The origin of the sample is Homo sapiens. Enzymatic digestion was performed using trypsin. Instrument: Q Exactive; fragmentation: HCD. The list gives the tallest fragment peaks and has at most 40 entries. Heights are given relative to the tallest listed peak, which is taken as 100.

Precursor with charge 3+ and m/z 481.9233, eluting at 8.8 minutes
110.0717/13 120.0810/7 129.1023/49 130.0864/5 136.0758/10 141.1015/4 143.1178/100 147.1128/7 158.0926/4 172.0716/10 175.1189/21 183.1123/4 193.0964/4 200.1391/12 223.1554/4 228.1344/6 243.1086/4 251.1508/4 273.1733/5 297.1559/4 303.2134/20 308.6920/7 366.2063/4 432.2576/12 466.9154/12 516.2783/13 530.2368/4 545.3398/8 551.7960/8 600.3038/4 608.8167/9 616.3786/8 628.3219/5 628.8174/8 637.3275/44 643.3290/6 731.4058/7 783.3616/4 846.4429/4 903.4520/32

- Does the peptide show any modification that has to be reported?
  Yes, the peptide bears carbamidomethylation on the N-terminus.

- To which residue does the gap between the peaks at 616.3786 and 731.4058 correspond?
  The gap equals 115.0272 and corresponds to aspartate (D), which has a residue mass of 115.0269.

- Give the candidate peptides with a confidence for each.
  (+57.02)-IGNAKGDDALEKR, 0.85

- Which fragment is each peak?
  175.12 y1, 303.21 y2, 432.26 y3, 545.34 y4, 273.17 y4²⁺, 616.38 y5, 308.69 y5²⁺, 731.41 y6, 366.21 y6²⁺, 903.45 y8, 516.28 y9²⁺, 551.80 y10²⁺, 608.82 y11²⁺, 637.33 y12²⁺, 228.13 b2, 158.09 y1-NH3, 600.30 y11-NH3²⁺, 628.32 y12-H2O²⁺, 628.82 y12-NH3²⁺, 143.12 a1, 200.14 a2, 172.07 internal GN, 243.11 internal GNA

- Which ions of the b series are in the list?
  b2.

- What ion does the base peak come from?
  Ion a1 is the peak at m/z 143.1178: the first residue (I), charge 1+, minus CO.